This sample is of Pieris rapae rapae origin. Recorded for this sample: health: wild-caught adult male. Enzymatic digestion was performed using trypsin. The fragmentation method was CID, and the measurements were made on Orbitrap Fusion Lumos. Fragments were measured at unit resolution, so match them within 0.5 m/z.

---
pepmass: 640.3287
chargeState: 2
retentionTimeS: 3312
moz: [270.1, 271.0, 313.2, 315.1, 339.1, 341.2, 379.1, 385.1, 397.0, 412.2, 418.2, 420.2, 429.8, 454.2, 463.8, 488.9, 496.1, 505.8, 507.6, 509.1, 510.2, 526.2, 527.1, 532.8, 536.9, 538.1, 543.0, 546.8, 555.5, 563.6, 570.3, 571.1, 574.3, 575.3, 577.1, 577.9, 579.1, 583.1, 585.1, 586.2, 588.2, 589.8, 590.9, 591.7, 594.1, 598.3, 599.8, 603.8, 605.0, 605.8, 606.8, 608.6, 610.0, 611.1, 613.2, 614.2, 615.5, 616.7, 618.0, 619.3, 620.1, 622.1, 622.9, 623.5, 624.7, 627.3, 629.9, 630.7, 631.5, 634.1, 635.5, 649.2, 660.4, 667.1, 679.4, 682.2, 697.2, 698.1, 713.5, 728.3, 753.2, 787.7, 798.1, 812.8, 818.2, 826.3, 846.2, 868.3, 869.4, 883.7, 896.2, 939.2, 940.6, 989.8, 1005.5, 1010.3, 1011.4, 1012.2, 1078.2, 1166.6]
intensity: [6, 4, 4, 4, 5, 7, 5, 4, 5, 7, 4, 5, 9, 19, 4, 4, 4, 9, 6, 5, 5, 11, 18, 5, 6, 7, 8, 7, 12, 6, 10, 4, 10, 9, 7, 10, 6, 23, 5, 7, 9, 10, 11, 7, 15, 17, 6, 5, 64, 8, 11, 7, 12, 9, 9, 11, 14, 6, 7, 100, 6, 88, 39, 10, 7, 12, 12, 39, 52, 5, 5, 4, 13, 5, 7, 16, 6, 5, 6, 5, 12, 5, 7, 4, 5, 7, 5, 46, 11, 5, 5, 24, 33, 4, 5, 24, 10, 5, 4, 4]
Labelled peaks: 270.1 b3 | 341.2 b4 | 379.1 y3-H2O | 397.0 y3 | 412.2 b5 | 454.2 y4 | 505.8 y10 2+ | 509.1 b6-H2O | 527.1 b6 | 555.5 y11 2+ | 583.1 y5 | 598.3 b7 | 631.5 prec-H2O 2+ | 679.4 b8-H2O | 682.2 y6 | 697.2 b8 | 753.2 y7 | 826.3 b9 | 868.3 y8 | 869.4 y8 isotope | 939.2 y9 | 1010.3 y10 | 1011.4 y10 isotope | 1166.6 y12
First choice: LGVAADAVEGSYK - 99%
Mods: none
Elemental formula: C56H90N14O20
Monoisotopic mass: 1278.6456 Da
Mass error: -2.1 ppm
Observed mass: 1278.643 Da
Order not shown by the fragments: S11-K13